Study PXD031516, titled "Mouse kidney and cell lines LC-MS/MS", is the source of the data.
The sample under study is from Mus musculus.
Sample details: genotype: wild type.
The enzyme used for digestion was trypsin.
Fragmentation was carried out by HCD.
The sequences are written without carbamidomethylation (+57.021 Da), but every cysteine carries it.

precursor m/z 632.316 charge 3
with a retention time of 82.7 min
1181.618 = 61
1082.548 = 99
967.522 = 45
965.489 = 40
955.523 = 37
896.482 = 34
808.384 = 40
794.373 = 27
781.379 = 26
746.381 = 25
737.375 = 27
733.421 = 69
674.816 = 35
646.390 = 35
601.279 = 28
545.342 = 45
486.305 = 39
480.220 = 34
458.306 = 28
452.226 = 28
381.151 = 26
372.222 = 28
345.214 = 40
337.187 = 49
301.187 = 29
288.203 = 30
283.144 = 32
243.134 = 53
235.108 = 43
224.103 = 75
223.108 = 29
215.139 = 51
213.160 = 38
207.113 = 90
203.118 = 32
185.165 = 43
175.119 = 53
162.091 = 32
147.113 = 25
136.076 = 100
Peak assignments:
ion	m/z
y1	175.119
y2	288.203
y4	458.306
y5	545.342
y6	646.390
y7	733.421
y8	896.482
y9	967.522
y10	1082.548
y11	1181.618
y15^2	781.379
b2	235.108
a2	207.113
internal VL-28	185.165
internal VL	213.160
internal ADGH	381.151
imm(Y)	136.076
Rank 1: FSVADGHVDAYSTSAVLR, high, 99%
Modified residues: none
Calculated mass: 1893.9221 Da
Matched intensity: 51%
Backbone bonds with an ion: 12 of 17
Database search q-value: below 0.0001
Source protein: Liprin-alpha 1 (Ppfia1, B8QI33)
Location: 560-577
Protein's organism: Mus musculus
Neutral mass: 1893.926 Da